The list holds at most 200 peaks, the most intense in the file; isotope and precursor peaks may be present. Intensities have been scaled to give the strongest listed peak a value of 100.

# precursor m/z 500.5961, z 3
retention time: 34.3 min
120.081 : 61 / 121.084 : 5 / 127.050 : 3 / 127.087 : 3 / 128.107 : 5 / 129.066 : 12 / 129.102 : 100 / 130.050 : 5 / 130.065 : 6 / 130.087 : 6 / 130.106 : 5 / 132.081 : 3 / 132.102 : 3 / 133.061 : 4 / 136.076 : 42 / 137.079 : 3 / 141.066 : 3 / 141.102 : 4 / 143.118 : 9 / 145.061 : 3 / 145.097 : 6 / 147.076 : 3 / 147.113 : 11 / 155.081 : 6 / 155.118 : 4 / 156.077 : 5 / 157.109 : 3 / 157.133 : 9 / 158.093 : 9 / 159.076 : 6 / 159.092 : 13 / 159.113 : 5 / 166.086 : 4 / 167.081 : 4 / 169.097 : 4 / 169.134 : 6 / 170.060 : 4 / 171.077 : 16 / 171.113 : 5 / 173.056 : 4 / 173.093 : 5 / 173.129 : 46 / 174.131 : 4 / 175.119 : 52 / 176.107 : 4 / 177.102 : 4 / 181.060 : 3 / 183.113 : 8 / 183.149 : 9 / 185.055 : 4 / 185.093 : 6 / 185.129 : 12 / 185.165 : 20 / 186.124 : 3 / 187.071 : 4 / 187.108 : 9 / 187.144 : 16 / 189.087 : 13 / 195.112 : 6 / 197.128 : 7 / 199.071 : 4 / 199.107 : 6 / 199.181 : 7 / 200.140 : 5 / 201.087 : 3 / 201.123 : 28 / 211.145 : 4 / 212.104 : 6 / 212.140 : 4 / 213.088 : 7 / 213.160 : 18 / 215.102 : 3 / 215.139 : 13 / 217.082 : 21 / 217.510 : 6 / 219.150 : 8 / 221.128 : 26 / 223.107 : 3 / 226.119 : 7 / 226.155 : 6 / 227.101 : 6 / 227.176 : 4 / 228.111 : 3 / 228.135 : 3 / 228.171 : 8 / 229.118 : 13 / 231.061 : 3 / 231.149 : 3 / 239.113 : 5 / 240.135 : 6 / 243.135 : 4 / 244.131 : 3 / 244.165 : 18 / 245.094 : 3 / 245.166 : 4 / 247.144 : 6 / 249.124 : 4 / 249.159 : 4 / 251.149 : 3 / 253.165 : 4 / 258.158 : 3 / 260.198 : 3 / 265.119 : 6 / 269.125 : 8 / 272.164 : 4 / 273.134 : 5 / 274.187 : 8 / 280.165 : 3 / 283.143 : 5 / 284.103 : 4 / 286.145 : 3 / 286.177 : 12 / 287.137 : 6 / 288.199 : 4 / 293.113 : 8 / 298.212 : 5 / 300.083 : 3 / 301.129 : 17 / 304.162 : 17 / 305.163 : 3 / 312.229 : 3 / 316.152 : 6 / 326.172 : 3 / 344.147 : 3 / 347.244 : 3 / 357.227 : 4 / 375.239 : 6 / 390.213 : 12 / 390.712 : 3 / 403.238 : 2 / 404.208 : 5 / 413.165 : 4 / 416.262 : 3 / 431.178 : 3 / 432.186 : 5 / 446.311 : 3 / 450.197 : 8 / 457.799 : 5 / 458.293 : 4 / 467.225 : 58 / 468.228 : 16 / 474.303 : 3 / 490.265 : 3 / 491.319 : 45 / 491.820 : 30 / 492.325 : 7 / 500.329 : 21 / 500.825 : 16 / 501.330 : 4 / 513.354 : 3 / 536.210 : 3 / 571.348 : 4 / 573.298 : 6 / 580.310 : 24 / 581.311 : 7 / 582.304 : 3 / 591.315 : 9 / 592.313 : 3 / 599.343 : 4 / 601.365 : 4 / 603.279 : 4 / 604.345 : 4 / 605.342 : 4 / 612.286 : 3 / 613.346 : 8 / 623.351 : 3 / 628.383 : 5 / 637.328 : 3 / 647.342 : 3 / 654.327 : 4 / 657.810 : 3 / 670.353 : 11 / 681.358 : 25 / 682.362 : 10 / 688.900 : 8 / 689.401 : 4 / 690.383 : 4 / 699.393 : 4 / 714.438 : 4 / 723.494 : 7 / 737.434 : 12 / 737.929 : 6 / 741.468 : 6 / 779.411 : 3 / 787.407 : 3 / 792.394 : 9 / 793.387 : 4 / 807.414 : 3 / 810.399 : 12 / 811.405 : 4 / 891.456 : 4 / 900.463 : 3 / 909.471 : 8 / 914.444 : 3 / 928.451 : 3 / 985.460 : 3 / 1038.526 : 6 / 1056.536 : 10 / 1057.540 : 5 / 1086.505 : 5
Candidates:
1. TDVKFVETLYER | secure
Modifications: none
Calculated mass: 1498.7668 Da
Matched intensity: 29%
Observed mass: 1498.766 Da
Termini: one end was not made by the enzyme
Peak assignments:
m/z 120.081: imm(F)
m/z 121.084: imm(F)+i
m/z 136.076: imm(Y)
m/z 137.079: imm(Y)+i
m/z 157.109: y1-H2O
m/z 158.093: y1-NH3
m/z 175.119: y1
m/z 189.087: a2
m/z 199.071: b2-H2O
m/z 217.082: b2
m/z 287.137: y2-NH3
m/z 304.162: y2
m/z 305.163: y2+i
m/z 316.152: b3
m/z 375.239: internal VKF
m/z 450.197: y3-NH3
m/z 467.225: y3
m/z 468.228: y3+i
m/z 490.265: internal DVKF
m/z 573.298: b5-H2O
m/z 580.310: y4
m/z 581.311: y4+i
m/z 591.315: b5
m/z 592.313: b5+i
m/z 654.327: b11-H2O(2+)
m/z 681.358: y5
m/z 682.362: y5+i
m/z 690.383: b6
m/z 792.394: y6-H2O
m/z 810.399: y6
m/z 811.405: y6+i
m/z 891.456: y7-H2O
m/z 909.471: y7
m/z 1038.526: y8-H2O
m/z 1056.536: y8
m/z 1057.540: y8+i

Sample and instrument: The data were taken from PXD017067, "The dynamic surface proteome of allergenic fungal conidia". Recorded for this sample: organism: Alternaria alternata; material: resting conidia. Proteolysis was carried out with trypsin. Data acquired on Q Exactive.